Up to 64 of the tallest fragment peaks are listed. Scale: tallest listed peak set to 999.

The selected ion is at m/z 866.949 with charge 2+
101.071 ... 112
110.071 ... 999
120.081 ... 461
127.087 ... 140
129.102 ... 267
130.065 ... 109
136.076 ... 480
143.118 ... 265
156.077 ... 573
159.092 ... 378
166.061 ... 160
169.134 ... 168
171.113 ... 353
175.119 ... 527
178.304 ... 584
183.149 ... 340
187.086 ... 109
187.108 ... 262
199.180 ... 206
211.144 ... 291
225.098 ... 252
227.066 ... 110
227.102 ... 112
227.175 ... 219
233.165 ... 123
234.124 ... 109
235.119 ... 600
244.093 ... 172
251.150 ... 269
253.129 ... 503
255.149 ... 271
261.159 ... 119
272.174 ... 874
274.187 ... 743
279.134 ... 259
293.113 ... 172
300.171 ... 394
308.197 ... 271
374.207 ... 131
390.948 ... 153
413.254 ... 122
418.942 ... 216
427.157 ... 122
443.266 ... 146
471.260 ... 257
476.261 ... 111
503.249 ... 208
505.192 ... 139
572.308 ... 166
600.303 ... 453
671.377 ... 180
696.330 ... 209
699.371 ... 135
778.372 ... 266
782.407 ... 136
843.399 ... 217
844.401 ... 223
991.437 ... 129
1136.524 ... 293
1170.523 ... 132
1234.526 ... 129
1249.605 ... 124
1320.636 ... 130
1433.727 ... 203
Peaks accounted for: 272.174 -> a2; 274.187 -> y2; 175.119 -> y1; 136.076 -> imm. Y; 300.171 -> b2; 159.092 -> imm. W; 1136.524 -> y9; 778.372 -> y6; 1433.727 -> y12; 505.192 -> PYED internal; 1320.636 -> y11; 1249.605 -> y10; 413.254 -> b3; 101.071 -> imm. Q
Matches:
- WILAITEQPYEDVR	confident, 99%
Modified residues: none | Backbone bonds with an ion: 7 of 13 | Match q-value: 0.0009 | Residues whose order the peaks leave open: W1-I2, T6-Q8, P9-D12

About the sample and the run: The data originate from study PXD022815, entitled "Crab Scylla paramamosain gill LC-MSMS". Sample species: Scylla paramamosain. Peptides were produced with trypsin as the protease. Acquisition details: instrument Orbitrap Fusion Lumos, fragmentation HCD.